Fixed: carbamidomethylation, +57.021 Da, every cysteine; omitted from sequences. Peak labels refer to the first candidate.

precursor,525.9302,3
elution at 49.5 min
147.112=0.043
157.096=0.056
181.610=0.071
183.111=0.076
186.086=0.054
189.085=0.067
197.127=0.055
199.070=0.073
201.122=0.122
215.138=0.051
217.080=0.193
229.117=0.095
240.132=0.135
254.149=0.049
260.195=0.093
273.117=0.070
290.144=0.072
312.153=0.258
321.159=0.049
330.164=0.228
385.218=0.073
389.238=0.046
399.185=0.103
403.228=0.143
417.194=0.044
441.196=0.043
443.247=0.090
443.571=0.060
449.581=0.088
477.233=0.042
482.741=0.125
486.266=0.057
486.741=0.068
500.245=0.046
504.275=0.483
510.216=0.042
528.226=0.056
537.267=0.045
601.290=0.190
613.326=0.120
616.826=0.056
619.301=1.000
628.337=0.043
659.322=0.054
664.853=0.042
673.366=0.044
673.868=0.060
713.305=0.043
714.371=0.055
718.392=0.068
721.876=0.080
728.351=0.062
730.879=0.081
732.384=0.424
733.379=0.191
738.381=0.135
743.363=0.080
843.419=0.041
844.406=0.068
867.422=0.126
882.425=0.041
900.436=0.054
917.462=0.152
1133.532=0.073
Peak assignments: 290.144 (y2 +RD), 403.228 (y3 +L), 504.275 (y4 +T), 619.301 (y5 +D), 732.384 (y6 +I), 917.462 (y8 +GQ), 1133.532 (y10 +SE), 201.122 (b2 +IS), 330.164 (b3 +E), 443.247 (b4 +L), 659.322 (b6 +SE), 844.406 (b8 +GQ), 721.876 (b13++), 273.117 (y2-NH3), 385.218 (y3-H2O), 486.266 (y4-H2O), 601.290 (y5-H2O), 714.371 (y6-H2O), 843.419 (y7-NH3), 900.436 (y8-NH3), 183.111 (b2-H2O), 312.153 (b3-H2O), 186.086 (GQ internal), 189.085 (SE-CO internal), 197.127 (TL-H2O internal), 199.070 (SE-H2O internal), 215.138 (TL internal), 217.080 (SE internal), 229.117 (ID internal), 417.194 (SELS internal)
Assignment: ISELSEGQIDTLRD [confident]
Modifications: none
Elemental formula: C65H110N18O27
Monoisotopic mass: 1574.7788 Da
Bond coverage: 10 of 13
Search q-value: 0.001
Neutral mass: 1574.769 Da
Specificity: one end was not made by the enzyme
Residues whose order the peaks leave open: I1-S2, S5-E6, G7-Q8

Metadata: The peptides result from digestion with trypsin. Setup: Orbitrap Fusion Lumos, HCD.